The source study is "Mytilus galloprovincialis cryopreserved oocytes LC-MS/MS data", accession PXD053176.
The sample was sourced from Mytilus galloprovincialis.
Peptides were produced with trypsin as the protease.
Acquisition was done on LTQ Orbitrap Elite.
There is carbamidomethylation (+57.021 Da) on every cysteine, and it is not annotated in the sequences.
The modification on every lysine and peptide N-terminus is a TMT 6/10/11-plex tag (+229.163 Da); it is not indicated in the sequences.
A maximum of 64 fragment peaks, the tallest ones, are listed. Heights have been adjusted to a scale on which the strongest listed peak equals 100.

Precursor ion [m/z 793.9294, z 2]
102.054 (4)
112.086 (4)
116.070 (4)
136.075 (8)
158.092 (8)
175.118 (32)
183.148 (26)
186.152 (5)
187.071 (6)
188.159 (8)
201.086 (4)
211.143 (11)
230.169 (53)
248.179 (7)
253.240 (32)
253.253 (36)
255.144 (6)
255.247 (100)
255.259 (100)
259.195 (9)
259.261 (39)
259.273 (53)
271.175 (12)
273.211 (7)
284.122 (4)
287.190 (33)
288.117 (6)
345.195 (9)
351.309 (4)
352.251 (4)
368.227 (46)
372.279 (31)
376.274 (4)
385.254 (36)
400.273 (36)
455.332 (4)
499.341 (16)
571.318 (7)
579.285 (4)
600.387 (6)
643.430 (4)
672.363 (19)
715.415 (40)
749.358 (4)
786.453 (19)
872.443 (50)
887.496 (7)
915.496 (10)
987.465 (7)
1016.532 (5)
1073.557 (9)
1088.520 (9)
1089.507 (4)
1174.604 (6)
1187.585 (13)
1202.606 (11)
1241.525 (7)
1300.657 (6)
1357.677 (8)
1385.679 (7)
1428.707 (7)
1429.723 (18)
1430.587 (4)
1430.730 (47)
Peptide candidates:
  GIVTDAETGEPIR (near certain)
Mods: only the fixed ones; Formula: C65[13C]4H116N17[15N]O24; Precursor error: -4.5 ppm; Share of listed intensity explained: 53%; Backbone bonds with an ion: 11 of 12; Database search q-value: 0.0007; Species: Mytilus galloprovincialis; Observed mass: 1585.844 Da
Marked peaks:
imm E: 102.054
imm R-NH3: 112.086
y1-NH3: 158.092
y1: 175.118
int(PI-CO): 183.148
int(DA): 187.071
int(AE): 201.086
int(PI): 211.143
whole tag: 230.169
a1: 259.195
y2-NH3: 271.175
int(GEP): 284.122
b1: 287.190
int(TDA): 288.117
y3-NH3: 368.227
a2: 372.279
y3: 385.254
b2: 400.273
b3: 499.341
y5: 571.318
b4: 600.387
y6: 672.363
b5: 715.415
b6: 786.453
y8: 872.443
a7: 887.496
b7: 915.496
y9: 987.465
b8: 1016.532
b9: 1073.557
y10: 1088.520
a10: 1174.604
y11: 1187.585
b10: 1202.606
y12: 1300.657